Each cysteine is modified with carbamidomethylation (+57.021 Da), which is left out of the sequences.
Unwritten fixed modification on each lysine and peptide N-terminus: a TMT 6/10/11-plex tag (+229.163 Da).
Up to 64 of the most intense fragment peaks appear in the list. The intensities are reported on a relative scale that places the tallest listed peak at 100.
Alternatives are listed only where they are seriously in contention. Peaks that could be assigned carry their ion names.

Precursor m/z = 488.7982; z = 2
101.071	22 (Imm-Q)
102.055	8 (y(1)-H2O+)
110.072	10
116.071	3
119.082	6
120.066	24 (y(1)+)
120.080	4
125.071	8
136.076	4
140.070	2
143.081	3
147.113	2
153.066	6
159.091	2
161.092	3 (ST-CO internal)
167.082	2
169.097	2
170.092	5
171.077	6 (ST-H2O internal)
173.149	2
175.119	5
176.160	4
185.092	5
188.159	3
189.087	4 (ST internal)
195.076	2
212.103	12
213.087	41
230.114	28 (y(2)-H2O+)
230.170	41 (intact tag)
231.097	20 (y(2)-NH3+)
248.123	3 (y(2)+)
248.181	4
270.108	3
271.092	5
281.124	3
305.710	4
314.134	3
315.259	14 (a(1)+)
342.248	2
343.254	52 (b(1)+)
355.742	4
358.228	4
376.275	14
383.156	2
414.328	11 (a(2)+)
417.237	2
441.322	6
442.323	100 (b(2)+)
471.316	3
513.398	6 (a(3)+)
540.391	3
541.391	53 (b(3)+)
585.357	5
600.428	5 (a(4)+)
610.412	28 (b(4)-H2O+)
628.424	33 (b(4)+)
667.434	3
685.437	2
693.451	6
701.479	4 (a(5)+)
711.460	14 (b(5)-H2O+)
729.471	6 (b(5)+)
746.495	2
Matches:
1. LVVSTQT - 99%
Precursor error: +1.5 ppm | Matched intensity: 69% | Bond coverage: 6 of 6 | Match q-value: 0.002 | Protein match: Albumin (ALB, P02769) | Residues: 598-604 | Organism: Bos taurus | Specificity: one end was not made by the enzyme | Order not fixed by the main ion series: none

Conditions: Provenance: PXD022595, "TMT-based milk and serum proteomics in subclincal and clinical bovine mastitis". The sample derives from Bos taurus. Sample conditions: material: serum. Protease: trypsin. Acquired on Q Exactive.